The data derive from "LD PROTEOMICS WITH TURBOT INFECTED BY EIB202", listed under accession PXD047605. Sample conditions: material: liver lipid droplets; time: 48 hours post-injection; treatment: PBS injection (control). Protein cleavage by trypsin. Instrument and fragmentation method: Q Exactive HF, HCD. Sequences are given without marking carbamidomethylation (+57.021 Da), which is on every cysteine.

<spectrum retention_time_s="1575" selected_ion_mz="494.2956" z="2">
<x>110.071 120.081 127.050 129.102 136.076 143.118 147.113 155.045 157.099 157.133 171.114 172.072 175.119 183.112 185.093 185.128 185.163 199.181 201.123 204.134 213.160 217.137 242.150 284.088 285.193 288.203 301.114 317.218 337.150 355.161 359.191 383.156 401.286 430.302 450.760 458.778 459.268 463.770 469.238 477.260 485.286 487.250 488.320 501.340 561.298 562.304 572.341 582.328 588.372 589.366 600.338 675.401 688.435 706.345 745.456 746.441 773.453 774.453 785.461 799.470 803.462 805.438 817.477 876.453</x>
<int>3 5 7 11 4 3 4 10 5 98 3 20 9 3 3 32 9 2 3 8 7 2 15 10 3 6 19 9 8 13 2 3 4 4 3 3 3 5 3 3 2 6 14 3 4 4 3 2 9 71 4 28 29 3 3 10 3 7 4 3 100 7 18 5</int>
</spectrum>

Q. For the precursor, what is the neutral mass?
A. 986.577 Da, the result of (m/z minus 1.00728) times 2.

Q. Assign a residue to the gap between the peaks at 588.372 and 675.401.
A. Observed 87.029, residue mass 87.032, matched to serine (S).

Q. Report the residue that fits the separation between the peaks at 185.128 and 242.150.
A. It works out to 57.022, which fits glycine (G) (residue mass 57.021).

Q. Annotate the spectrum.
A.
y1 +K 147.113
y2 +G 204.134
y3 +L 317.218
y4 +L 430.302
y5 +A 501.340
y6 +S 588.372
y7 +S 675.401
y8 +A 746.441
y9 +G 803.462
y10^2 +L 458.778
b2 +AL 185.128
b3 +G 242.150
b6 +ASS 487.250
y1-H2O 129.102
b6-H2O 469.238
a2 157.133
precursor-H2O^2 485.286
internal LG-CO 143.118
internal LG 171.114
internal SSAL 359.191

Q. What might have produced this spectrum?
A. ALGASSALLGK
Probability correct: 99%